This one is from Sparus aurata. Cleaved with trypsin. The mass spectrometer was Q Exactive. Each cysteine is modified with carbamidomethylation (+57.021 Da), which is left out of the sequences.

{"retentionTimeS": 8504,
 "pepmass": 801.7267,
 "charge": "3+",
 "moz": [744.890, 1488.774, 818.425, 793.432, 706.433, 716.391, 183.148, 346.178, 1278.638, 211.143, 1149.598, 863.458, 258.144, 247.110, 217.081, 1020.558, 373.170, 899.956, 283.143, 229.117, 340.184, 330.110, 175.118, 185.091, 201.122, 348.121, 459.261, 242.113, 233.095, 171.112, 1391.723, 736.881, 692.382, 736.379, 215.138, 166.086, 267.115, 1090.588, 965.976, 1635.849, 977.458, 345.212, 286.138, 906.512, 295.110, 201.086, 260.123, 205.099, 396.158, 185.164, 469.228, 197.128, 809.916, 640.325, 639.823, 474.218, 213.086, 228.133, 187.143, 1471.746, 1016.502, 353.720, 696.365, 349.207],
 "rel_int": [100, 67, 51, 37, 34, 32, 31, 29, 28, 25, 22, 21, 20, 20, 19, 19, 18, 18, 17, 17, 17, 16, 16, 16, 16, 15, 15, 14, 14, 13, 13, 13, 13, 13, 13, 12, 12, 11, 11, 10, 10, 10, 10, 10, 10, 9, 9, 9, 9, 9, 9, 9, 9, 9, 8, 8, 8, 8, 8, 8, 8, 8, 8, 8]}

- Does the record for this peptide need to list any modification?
  No modifications to list.

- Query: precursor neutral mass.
  First m/z − 1.00728, then × 3: 2402.158 Da.

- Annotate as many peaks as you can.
  y5 at 692.38; y6 +T at 793.43; y7 +I at 906.51; y8 +N at 1020.56; y9 +E at 1149.60; y10 +E at 1278.64; y10 2+ at 639.82; y11 +L at 1391.72; y11 2+ at 696.37; y12 +P at 1488.77; y12 2+ at 744.89; y13 +F at 1635.85; y13 2+ at 818.43; y14 2+ +Y at 899.96; b3 +SGL at 258.14; b4 +D at 373.17; b5 +T at 474.22; y12-NH3 at 1471.75; y12-NH3 2+ at 736.38; y13-NH3 2+ at 809.92; int(GL) at 171.11; int(PL-CO) at 183.15; int(IT-CO) at 187.14; int(IT-H2O) at 197.13; int(LD-CO) at 201.12; int(TM-CO) at 205.10; int(PL) at 211.14; int(IT) at 215.14; int(DT) at 217.08; int(NI) at 228.13; int(LD) at 229.12; int(TM) at 233.10; int(MY-CO) at 267.12; int(GLD) at 286.14; int(MY) at 295.11; int(DTM-H2O) at 330.11; int(PLE) at 340.18; int(DTM) at 348.12; int(TMY) at 396.16; int(PLEE) at 469.23; y10 2+ isotope at 640.33; y12-NH3 2+ isotope at 736.88

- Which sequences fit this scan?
  SGLDTMYFPLEENITNQFRK
Confidence: near certain, 99%

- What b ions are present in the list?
  b3, b4 and b5.

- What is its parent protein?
  Rapunzel 4 (rpz4, A0A671W923), residues 91 to 110.